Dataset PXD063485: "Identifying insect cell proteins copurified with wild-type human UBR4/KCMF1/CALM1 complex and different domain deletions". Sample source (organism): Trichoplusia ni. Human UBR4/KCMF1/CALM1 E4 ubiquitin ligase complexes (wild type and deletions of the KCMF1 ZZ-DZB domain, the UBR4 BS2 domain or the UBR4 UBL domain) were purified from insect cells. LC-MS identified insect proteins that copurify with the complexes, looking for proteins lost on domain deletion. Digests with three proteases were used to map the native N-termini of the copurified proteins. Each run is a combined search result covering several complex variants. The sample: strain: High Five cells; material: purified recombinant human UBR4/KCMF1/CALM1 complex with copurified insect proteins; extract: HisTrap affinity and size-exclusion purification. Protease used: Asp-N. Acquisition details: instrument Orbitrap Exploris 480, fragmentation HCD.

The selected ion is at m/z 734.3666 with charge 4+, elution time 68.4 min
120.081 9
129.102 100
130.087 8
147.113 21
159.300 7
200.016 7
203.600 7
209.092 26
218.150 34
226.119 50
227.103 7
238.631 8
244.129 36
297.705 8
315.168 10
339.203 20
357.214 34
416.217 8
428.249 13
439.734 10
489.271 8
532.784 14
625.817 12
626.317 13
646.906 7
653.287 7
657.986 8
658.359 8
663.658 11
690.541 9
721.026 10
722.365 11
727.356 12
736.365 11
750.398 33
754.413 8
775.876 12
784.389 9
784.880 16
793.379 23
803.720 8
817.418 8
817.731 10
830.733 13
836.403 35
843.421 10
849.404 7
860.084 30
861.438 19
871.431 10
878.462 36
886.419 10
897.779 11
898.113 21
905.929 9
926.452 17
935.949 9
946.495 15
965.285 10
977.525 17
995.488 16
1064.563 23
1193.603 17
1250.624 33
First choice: DKLAGFGSAVHETASNVGESVQSKTSEAK (confidence 0.99)
Mods: none
Calculated mass: 2933.4367 Da
Share of listed intensity explained: 78%
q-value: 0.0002
Protein match: Ankyrin-1-like isoform X1 (LOC113497879, A0A7E5VYS0)
Protein's organism: Trichoplusia ni
Assigned peaks:
147.113 y_1
218.150 y_2
750.398 y_7
878.462 y_8
439.734 y_8²⁺
977.525 y_9
489.271 y_9²⁺
1064.563 y_10
532.784 y_10²⁺
1193.603 y_11
1250.624 y_12
625.817 y_12²⁺
775.876 y_15²⁺
926.452 y_18²⁺
663.658 y_19³⁺
836.403 y_25³⁺
860.084 y_26³⁺
897.779 y_27³⁺
244.129 b_2
357.214 b_3
428.249 b_4
946.495 b_10
736.365 b_15²⁺
793.379 b_16²⁺
871.431 b_18²⁺
935.949 b_19²⁺
129.102 y_1-H2O
130.087 y_1-NH3
416.217 y_4-H2O
861.438 y_8-NH3
226.119 b_2-H2O
227.103 b_2-NH3
339.203 b_3-H2O
727.356 b_15-H2O²⁺
784.389 b_16-H2O²⁺
784.880 b_16-NH3²⁺
315.168 int SVQ
120.081 immonium F
626.317 y_12²⁺ 13C
898.113 y_27³⁺ 13C